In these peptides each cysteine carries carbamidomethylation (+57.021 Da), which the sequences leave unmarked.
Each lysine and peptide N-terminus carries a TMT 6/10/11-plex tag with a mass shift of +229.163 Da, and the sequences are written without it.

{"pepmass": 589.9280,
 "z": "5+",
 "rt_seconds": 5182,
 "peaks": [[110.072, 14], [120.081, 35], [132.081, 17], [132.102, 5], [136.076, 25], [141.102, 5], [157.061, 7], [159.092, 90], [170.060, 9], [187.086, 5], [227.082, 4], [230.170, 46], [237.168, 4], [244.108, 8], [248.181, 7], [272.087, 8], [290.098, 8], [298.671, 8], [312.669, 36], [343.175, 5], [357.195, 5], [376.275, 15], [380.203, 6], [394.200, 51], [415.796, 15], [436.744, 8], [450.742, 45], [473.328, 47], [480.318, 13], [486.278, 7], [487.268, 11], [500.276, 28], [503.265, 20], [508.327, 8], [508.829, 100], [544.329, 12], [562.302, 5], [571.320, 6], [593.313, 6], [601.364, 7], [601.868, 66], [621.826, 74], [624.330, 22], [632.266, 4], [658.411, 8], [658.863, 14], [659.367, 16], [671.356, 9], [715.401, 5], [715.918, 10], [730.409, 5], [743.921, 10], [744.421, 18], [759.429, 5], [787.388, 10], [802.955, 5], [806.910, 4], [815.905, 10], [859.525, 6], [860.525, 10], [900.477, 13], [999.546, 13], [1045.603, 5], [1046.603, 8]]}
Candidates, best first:
1) EGAHYLVWGVSSDLWGEKPK - 99%
Intensity explained: 75%
Bonds covered: 16 of 19
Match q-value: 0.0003
Neutral mass: 2944.604 Da
Peaks accounted for: 376.275: y1; 473.328: y2; 237.168: y2++; 415.796: y3++; 480.318: y4++; 508.829: y5++; 601.868: y6++; 658.411: y7++; 715.918: y8++; 802.955: y10++; 487.268: b3; 624.330: b4; 312.669: b4++; 787.388: b5; 394.200: b5++; 900.477: b6; 450.742: b6++; 999.546: b7; 500.276: b7++; 593.313: b8++; 621.826: b9++; 671.356: b10++; 815.905: b13++; 244.108: int. WG; 272.087: int. SSD-H2O; 290.098: int. SSD; 343.175: int. VWG; 544.329: int. GEK; 562.302: int. YLVW; 730.409: int. WGEK; 110.072: immonium H; 136.076: immonium Y; 159.092: immonium W; 230.170: cleaved tag

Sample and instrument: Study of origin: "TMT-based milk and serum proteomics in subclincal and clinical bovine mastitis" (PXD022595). The biological material was derived from Bos taurus. Recorded for this sample: material: serum. Peptides were generated by digestion with trypsin. Recorded on Q Exactive.